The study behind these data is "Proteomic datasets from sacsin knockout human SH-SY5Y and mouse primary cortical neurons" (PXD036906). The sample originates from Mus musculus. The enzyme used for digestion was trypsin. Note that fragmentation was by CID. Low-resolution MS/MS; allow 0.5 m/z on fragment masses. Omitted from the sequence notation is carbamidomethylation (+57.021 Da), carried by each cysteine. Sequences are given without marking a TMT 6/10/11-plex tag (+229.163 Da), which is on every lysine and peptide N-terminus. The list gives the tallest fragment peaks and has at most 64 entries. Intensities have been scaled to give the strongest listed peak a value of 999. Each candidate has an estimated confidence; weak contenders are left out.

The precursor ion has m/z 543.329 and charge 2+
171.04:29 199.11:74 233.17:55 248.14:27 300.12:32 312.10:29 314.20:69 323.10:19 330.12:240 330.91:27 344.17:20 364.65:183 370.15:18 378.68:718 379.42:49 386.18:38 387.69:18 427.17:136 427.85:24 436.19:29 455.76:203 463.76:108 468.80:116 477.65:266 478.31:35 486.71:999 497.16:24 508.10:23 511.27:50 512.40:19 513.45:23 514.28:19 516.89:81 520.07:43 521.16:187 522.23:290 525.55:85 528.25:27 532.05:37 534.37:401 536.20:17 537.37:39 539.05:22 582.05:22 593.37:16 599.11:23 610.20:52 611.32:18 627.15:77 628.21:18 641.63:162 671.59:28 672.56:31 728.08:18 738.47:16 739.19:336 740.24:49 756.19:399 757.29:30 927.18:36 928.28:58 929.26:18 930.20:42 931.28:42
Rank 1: RQLEPTL
Match confidence: very likely
Runners-up: n/a
Modifications: only the fixed ones
Molecular formula: C45[13C]4H85N12[15N]O14
Calculated monoisotopic mass: 1084.6443 Da
Matched intensity: 41%
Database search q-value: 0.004
Protein's organism: Mus musculus
Observed mass: 1084.643 Da
Order taken from the database: Q2-L3
Peak identities: 233.17 is y(2); 330.12 is y(3); 386.18 is b(1); 627.15 is b(3); 756.19 is b(4); 378.68 is b(4)^2; 427.17 is b(5)^2; 477.65 is b(6)^2; 312.10 is y(3)-18; 497.16 is b(2)-17; 610.20 is b(3)-17; 468.80 is b(6)-18^2; 534.37 is parent-18^2; 611.32 is b(3)-17 iso1; 628.21 is b(3) iso1; 757.29 is b(4) iso1